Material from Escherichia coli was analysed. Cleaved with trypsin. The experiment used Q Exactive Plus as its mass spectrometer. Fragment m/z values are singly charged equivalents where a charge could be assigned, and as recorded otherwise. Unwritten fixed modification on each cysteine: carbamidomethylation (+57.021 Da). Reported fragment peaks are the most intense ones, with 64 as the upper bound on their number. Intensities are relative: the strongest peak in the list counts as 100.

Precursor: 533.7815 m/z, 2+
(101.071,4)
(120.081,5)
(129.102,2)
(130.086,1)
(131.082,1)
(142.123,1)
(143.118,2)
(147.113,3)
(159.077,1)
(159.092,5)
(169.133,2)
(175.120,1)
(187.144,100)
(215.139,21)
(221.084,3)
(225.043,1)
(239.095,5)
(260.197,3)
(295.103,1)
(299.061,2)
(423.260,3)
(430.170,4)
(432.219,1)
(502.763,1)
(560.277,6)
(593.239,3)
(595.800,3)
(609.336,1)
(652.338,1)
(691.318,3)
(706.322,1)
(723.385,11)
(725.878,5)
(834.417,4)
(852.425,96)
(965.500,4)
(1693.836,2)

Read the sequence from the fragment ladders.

The uncharged mass of the precursor at m/z 533.7815 (2+) is 1065.548 Da.

The y series is read from the C-terminus and starts from water plus a proton (19.018):
y1 147.113: +128.095 = K
y2 260.197: +113.084 = L/I
y3 423.260: +163.063 = Y
y4 609.336: +186.076 = W
y5 723.385: +114.049 = N
y6 852.425: +129.040 = E
y7 965.500: +113.075 = L/I
Step from the final y ion to the whole peptide (MH+): 101.06 = T

Assigned peptide TIENWYLK, theoretical mass 1065.549 Da. These steps cannot tell L from I.

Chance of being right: 99%
Labelled peaks:
ion	m/z
y1-H2O	129.102
y1-NH3	130.086
y1	147.113
imm W	159.092
a2	187.144
b2	215.139
y2	260.197
y3	423.260
int ENW	430.170
int ENWY	593.239
y4	609.336
y5	723.385
y6-H2O	834.417
y6	852.425
y7	965.500